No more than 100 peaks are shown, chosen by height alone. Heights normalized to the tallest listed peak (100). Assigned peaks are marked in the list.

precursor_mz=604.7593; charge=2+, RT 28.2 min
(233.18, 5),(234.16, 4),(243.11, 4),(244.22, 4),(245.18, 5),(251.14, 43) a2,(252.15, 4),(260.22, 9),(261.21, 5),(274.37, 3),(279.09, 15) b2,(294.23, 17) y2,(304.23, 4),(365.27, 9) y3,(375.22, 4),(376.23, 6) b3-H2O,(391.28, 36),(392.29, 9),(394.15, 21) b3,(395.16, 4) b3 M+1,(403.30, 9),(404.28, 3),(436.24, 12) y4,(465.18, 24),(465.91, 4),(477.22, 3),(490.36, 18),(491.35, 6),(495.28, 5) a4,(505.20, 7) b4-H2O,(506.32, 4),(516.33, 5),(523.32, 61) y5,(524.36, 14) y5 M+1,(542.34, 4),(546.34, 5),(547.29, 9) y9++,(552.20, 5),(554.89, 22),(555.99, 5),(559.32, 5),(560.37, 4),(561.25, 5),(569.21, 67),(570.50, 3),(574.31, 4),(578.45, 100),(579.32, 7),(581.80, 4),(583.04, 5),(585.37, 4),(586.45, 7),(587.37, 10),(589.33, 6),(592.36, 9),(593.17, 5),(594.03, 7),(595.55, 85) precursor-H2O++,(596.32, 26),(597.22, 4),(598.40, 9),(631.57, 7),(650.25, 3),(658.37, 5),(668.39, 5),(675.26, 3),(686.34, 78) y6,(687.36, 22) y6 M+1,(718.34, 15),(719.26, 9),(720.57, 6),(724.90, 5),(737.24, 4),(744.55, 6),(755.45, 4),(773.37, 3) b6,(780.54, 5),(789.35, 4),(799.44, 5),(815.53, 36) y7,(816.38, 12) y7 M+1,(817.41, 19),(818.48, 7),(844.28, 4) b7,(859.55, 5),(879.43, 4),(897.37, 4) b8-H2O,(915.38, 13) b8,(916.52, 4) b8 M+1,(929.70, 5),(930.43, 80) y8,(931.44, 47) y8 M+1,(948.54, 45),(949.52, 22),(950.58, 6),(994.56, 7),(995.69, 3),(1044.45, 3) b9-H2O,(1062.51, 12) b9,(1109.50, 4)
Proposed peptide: N[Deamidated]YDEYSAAFK
ID confidence: 0.99
Elemental formula: C55H73N11O20
Theoretical neutral mass: 1207.5033 Da
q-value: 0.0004

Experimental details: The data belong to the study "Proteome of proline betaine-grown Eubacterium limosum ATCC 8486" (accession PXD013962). The sample material stems from Eubacterium limosum. Recorded for this sample: strain: ATCC 8486; material: cells; medium: defined medium with 50 mM proline betaine; treatment: growth substrate proline betaine. The digesting enzyme was trypsin. MS instrument: Orbitrap Fusion. Fragment m/z values are accurate only to about 0.5.